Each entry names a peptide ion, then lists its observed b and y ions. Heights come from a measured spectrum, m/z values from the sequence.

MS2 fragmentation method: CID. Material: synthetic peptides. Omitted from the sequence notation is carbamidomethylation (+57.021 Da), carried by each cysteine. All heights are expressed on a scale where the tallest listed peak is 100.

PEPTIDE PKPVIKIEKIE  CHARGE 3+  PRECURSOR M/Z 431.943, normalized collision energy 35
148.060|2 y1
226.155|15 b2
261.145|3 y2
316.187|3 y5^2+
332.231|5 b6^2+
380.234|3 y6^2+
389.239|6 y3
422.276|3 b4
486.310|1 y8^2+
517.342|2 b9^2+
518.282|5 y4
534.837|100 y9^2+
535.360|61 b5
573.884|5 b10^2+
598.884|4 y10^2+
631.366|6 y5
663.455|1 b6
759.461|2 y6
872.545|2 y7

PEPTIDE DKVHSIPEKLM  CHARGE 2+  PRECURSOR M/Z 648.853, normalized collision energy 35
244.129|7 b2
263.142|10 y2
284.148|1 b5^2+
309.170|5 y5^2+
340.690|1 b6^2+
343.198|9 b3
365.712|2 y6^2+
389.216|1 b7^2+
391.237|11 y3
409.228|3 y7^2+
453.738|4 b8^2+
477.758|7 y8^2+
480.257|20 b4
517.785|24 b9^2+
520.280|6 y4
527.292|9 y9^2+
567.289|12 b5
574.327|73 b10^2+
591.339|36 y10^2+
617.333|100 y5
680.373|62 b6
730.417|15 y6
777.425|6 b7
817.449|23 y7
906.468|21 b8
954.508|23 y8
1034.563|15 b9
1053.576|10 y9
1147.647|3 b10

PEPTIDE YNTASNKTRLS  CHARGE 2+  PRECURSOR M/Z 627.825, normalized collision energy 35
219.134|2 y2
278.114|26 b2
359.714|2 y6^2+
375.235|17 y3
379.161|13 b3
403.230|8 y7^2+
438.749|10 y8^2+
440.712|1 b8^2+
450.198|5 b4
476.283|52 y4
489.272|77 y9^2+
518.762|100 b9^2+
537.230|10 b5
546.294|30 y10^2+
575.304|40 b10^2+
604.378|22 y5
651.273|2 b6
718.421|32 y6
779.368|4 b7
805.453|82 y7
876.490|59 y8
880.416|7 b8
977.537|47 y9
1036.517|1 b9
1091.580|2 y10